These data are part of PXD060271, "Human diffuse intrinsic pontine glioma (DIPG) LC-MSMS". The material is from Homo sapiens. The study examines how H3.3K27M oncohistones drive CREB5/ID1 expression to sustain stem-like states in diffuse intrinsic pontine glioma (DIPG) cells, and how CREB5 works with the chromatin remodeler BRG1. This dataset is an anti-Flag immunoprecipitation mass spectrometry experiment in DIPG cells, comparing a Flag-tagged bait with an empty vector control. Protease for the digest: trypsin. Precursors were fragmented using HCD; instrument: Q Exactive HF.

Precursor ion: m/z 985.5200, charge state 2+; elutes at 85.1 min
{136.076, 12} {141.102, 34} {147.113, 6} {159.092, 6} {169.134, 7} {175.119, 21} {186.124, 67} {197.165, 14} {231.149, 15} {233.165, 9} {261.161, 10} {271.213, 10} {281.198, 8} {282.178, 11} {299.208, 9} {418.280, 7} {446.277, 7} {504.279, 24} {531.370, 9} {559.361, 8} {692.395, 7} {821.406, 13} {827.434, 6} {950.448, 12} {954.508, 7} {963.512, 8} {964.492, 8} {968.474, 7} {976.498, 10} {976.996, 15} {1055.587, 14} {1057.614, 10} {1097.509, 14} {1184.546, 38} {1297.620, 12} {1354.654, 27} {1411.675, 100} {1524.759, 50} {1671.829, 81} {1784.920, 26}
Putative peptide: [+57.0215]-KLFIGGLSFETTDESLR
Chance of being right: 0.80
Close rivals: K[+57.0215]LFIGGLSFETTDESLR, 0.05
The site of the modification is ambiguous.
Peak labels, taking the likeliest candidate:
| m/z | ion |
|---|---|
| 175.12 | y1 |
| 186.12 | b1 |
| 233.17 | int(LF-CO) |
| 261.16 | int(LF) |
| 271.21 | a2 |
| 281.20 | b2-H2O |
| 282.18 | b2-NH3 |
| 299.21 | b2 |
| 418.28 | a3 |
| 446.28 | b3 |
| 504.28 | y4 |
| 531.37 | a4 |
| 559.36 | b4 |
| 821.41 | y7 |
| 950.45 | y8 |
| 977.00 | precursor-NH3^2 |
| 1097.51 | y9 |
| 1184.55 | y10 |
| 1297.62 | y11 |
| 1354.65 | y12 |
| 1411.68 | y13 |
| 1524.76 | y14 |
| 1671.83 | y15 |
| 1784.92 | y16 |